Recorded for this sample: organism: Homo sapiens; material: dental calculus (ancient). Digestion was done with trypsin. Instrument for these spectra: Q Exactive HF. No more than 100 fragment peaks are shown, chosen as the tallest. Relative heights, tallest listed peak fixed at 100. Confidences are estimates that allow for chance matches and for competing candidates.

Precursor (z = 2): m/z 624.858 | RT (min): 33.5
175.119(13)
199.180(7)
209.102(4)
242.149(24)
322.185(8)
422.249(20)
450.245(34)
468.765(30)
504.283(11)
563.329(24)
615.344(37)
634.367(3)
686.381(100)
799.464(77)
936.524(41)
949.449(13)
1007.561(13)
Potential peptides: {"GAIAHIAPEITR": 0.99}
Chemical formula: C55H93N17O16
Monoisotopic mass: 1247.6986 Da
Bond coverage: 6 of 11
Measured neutral mass: 1247.701 Da
Order not shown by the fragments: G1-I3, P8-T11
Peak labels: 175.119 -> y1, 615.344 -> y5, 686.381 -> y6, 799.464 -> y7, 936.524 -> y8, 468.765 -> y8^2+, 1007.561 -> y9, 504.283 -> y9^2+, 242.149 -> b3, 450.245 -> b5, 563.329 -> b6, 634.367 -> b7, 422.249 -> a5, 209.102 -> internal AH, 322.185 -> internal IAH